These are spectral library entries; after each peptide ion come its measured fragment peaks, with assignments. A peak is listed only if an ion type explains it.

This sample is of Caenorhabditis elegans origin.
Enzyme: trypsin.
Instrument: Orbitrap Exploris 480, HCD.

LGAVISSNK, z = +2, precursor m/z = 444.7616
129.102 (54%) [y1-18]
130.086 (21%) [y1-17]
143.117 (42%) [a2]
147.112 (45%) [y1]
171.112 (81%) [b2]
228.133 (18%) [internal GAV]
242.150 (60%) [b3]
261.155 (20%) [y2]
313.223 (17%) [a4]
341.215 (13%) [b4]
348.187 (15%) [y3]
435.219 (59%) [y4]
548.302 (84%) [y5]
647.366 (38%) [y6]
718.407 (29%) [y7]
775.428 (100%) [y8]
How sure: 99%

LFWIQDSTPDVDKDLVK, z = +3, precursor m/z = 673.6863
120.080 (62%) [imm F]
129.102 (11%) [y1-18]
130.086 (9%) [y1-17]
147.112 (23%) [y1]
159.091 (100%) [imm W]
233.164 (86%) [a2]
242.148 (9%) [internal IQ]
244.091 (7%) [internal QD]
246.179 (7%) [y2]
261.158 (29%) [b2]
272.175 (50%) [internal WI-28]
300.168 (13%) [internal WI]
306.160 (7%) [internal FW-28]
334.152 (16%) [internal FW]
357.175 (6%) [internal IQD]
359.263 (6%) [y3]
447.236 (22%) [b3]
474.288 (5%) [y4]
514.782 (34%) [y9^2]
565.304 (6%) [y10^2]
602.383 (9%) [y5]
608.819 (7%) [y11^2]
666.332 (15%) [y12^2]
717.409 (10%) [y6]
721.359 (21%) [y13-18^2]
721.853 (43%) [y13-17^2]
730.364 (27%) [y13^2]
786.906 (25%) [y14^2]
816.477 (9%) [y7]
871.438 (8%) [y15-17^2]
879.945 (16%) [y15^2]
953.469 (5%) [y16^2]
1028.559 (62%) [y9]
1129.602 (11%) [y10]
1216.648 (15%) [y11]
1331.658 (16%) [y12]
1442.702 (7%) [y13-17]
1459.714 (7%) [y13]
How sure: 99%

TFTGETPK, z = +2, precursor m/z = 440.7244
120.080 (21%) [imm F]
129.102 (7%) [y1-18]
130.085 (2%) [y1-17]
131.081 (1%) [internal TG-28]
141.065 (1%) [internal TG-18]
147.112 (6%) [y1]
159.076 (2%) [internal TG]
203.102 (4%) [internal ET-28]
221.127 (100%) [a2]
226.154 (5%) [y2-18]
231.097 (3%) [internal ET]
244.164 (32%) [y2]
249.122 (16%) [b2]
288.119 (2%) [internal TGE]
307.659 (1%) [y6-18^2]
345.210 (7%) [y3]
350.169 (3%) [b3]
381.194 (6%) [y7-18^2]
389.167 (3%) [internal TGET]
431.716 (7%) [prec-18^2]
474.252 (2%) [y4]
513.263 (1%) [y5-18]
531.275 (13%) [y5]
614.317 (7%) [y6-18]
632.322 (62%) [y6]
761.377 (3%) [y7-18]
779.393 (7%) [y7]
How sure: 99%